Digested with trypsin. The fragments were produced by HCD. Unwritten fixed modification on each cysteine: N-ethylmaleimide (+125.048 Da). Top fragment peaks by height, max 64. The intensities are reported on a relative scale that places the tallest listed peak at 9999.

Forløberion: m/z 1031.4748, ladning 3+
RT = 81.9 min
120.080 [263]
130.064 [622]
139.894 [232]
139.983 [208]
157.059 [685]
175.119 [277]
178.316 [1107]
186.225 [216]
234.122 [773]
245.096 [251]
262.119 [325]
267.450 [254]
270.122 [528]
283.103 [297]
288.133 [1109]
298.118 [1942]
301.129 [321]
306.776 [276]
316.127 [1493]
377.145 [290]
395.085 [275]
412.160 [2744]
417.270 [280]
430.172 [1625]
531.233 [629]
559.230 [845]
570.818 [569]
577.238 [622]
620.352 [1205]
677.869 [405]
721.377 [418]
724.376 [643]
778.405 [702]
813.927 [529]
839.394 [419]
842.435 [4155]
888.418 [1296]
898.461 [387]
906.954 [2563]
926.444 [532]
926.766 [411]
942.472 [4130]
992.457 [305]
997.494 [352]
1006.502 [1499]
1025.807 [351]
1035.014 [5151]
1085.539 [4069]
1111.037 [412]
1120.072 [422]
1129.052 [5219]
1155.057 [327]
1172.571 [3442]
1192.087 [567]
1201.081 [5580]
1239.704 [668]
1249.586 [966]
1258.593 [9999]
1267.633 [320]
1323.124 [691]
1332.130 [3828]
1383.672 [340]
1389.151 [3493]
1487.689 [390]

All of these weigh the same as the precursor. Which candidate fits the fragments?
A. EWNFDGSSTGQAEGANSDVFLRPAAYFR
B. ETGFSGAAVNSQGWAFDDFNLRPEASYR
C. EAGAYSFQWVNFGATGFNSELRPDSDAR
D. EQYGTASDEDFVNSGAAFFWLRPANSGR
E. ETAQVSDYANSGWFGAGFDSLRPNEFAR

EWNFDGSSTGQAEGANSDVFLRPAAYFR, listed as A.

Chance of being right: 99%
Identified fragments:
ion	m/z
y24++	1258.593
y23++	1201.081
y21++	1129.052
y19++	1035.014
y15++	842.435
y17++	942.472
y20++	1085.539
y25++	1332.130
y26++	1389.151
y22++	1172.571
b3-H2O+	412.160
y16++	906.954
b2-H2O+	298.118
b3+	430.172
y18++	1006.502
b2+	316.127
y25+++	888.418
y10++	620.352
a2+	288.133
y24-H2O++	1249.586
b4-H2O+	559.230
int NF-CO	234.122
y13++	778.405
y25-H2O++	1323.124
y10+	1239.704
y6+	724.376
b4+	577.238
y9++	570.818
y23-H2O++	1192.087
y14++	813.927
y12++	721.377
y11++	677.869
y18-H2O++	997.494
parent-NH3+++	1025.807
int NF	262.119
int WN	301.129
int NFD	377.145
y1+	175.119
imm. F	120.080